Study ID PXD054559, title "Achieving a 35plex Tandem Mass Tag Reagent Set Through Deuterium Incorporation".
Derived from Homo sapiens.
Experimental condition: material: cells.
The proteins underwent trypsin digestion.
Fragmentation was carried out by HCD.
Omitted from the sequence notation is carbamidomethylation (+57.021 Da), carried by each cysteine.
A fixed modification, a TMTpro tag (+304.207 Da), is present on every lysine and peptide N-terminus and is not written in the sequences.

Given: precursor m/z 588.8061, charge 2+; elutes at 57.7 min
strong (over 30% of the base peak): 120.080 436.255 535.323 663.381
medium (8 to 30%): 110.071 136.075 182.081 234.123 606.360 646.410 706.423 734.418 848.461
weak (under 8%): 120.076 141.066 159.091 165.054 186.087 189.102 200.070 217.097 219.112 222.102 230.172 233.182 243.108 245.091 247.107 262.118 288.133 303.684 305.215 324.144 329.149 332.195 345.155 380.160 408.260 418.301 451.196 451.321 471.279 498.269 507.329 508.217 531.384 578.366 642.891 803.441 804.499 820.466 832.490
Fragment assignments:
m/z 120.08: Imm-F
m/z 136.08: Imm-Y
m/z 182.08: y1
m/z 186.09: int. AN
m/z 234.12: int. NF-CO
m/z 243.11: int. GAN
m/z 262.12: int. NF
m/z 305.22: intact tag
m/z 329.15: y2
m/z 408.26: a1
m/z 436.26: b1
m/z 507.33: a2
m/z 535.32: b2
m/z 578.37: a3
m/z 606.36: b3
m/z 663.38: b4
m/z 706.42: a5
m/z 734.42: b5
m/z 820.47: a6
m/z 848.46: b6
Call: MVAGANFY
Certainty: 99%
Mods: only the fixed ones
Molecular formula: C48[13C]7H82N10[15N]2O14S
Precursor mass error: +0.6 ppm
Explained intensity: 79%
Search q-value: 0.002
Precursor neutral mass: 1175.598 Da
Termini: one end was not made by the enzyme